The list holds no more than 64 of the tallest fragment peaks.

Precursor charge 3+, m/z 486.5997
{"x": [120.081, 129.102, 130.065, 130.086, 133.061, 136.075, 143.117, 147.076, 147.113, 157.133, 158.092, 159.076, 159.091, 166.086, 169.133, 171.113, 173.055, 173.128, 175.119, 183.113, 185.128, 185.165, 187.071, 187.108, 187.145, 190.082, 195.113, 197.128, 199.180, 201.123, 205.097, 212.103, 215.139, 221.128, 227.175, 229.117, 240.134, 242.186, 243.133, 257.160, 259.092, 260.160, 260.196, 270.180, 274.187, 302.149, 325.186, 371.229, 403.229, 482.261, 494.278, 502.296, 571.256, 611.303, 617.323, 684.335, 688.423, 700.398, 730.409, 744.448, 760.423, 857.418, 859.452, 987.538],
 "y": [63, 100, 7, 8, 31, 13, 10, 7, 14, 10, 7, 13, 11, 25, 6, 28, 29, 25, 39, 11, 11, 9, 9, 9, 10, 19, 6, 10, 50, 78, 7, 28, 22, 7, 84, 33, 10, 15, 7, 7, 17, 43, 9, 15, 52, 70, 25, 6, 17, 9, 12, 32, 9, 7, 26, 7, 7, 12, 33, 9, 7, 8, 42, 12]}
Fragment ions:
| m/z | ion |
|---|---|
| 158.09 | y1-NH3 |
| 175.12 | y1 |
| 201.12 | a2 |
| 229.12 | b2 |
| 257.16 | y2-NH3 |
| 274.19 | y2 |
| 371.23 | int ELK |
| 403.23 | y3 |
| 494.28 | y8^2+ |
| 502.30 | y4 |
| 617.32 | y5 |
| 730.41 | y6 |
| 859.45 | y7 |
| 987.54 | y8 |
Top hit: VEELKEIDVEVR [high]
Explained intensity: 29%; Bonds covered: 9 of 11; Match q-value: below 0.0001; Observed mass: 1456.777 Da; Termini: one end was not made by the enzyme; Order not fixed by the main ion series: V1-E2, E3-L4

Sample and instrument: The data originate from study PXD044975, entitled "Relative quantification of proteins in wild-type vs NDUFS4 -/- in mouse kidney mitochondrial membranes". Sample origin: Mus musculus. Peptides were produced with trypsin as the protease. Spectra were acquired by HCD fragmentation; the instrument was Q Exactive HF.